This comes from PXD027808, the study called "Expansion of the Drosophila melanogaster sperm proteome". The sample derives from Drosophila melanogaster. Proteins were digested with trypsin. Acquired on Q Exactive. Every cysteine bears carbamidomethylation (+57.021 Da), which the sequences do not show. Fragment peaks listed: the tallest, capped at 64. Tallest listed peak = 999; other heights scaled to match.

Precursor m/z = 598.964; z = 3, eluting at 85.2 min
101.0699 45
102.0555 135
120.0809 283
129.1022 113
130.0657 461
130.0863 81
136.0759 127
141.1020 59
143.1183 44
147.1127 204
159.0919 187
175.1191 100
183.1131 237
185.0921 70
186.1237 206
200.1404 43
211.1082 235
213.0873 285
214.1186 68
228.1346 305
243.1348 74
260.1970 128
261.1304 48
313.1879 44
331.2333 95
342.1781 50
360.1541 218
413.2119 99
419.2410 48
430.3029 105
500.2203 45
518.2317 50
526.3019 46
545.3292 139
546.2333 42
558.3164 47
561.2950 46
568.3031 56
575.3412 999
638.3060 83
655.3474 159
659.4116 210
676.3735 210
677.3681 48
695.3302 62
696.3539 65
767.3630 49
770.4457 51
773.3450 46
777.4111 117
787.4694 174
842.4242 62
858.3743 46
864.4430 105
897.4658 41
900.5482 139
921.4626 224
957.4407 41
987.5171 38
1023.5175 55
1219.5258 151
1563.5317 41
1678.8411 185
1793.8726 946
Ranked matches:
  LNPDFWTGSTMDGILK | near certain, 99%
Modified residues: none | Chemical formula: C81H123N19O25S | Monoisotopic mass: 1793.8658 Da | Explained intensity: 30% | Cleavages seen: 9 of 15 | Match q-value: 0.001 | Protein: MIP05510p (CG12973, Q9VP43) | Position in protein: 330-345 | Taxon: Drosophila melanogaster | Stretches of unproven order: L1-N2, P3-T7, G13-I14
Peak labels: 147.1127: y1; 260.1970: y2; 430.3029: y4; 545.3292: y5; 676.3735: y6; 777.4111: y7; 864.4430: y8; 921.4626: y9; 228.1346: b2; 129.1022: y1-H2O; 130.0863: y1-NH3; 211.1082: b2-NH3; 200.1404: a2; 360.1541: internal-PDF; 546.2333: internal-PDFW; 120.0809: imm F; 159.0919: imm W
Probably co-isolated: DREFFYVFDPFRR (3+), giving 175.1191: y1; 575.3412: y4; 858.3743: b6; 957.4407: b7; 1678.8411: y12